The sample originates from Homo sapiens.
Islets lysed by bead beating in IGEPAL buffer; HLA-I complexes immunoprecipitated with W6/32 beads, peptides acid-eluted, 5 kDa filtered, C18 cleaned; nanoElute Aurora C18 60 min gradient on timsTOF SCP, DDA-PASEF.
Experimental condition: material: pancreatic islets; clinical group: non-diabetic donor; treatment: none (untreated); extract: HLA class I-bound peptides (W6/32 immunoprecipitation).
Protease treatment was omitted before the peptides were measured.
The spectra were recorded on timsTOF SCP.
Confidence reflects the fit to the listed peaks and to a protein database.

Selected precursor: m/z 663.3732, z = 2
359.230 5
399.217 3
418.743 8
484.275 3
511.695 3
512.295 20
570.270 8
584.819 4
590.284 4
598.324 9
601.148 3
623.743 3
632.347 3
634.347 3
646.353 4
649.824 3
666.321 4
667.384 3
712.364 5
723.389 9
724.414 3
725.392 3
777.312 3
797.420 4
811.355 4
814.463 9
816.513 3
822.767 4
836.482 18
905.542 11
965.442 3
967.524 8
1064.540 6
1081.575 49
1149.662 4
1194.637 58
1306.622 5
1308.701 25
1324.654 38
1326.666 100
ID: RQNLPNLMNLI (prob. 99%)
Calculated mass: 1324.7285 Da; Precursor error: +2.5 ppm; Explained intensity: 45%; Bonds covered: 7 of 10; Observed mass: 1324.732 Da; Residues whose order the peaks leave open: R1-N3, P5-N6
Ion assignments:
1194.637	b10
1081.575	b9
512.295	b4
836.482	b7
814.463	y7
723.389	b6
570.270	internal PNLMN
967.524	b8
418.743	b7++
1064.540	b9-NH3
359.230	y3
797.420	y7-NH3
484.275	b8++
399.217	b3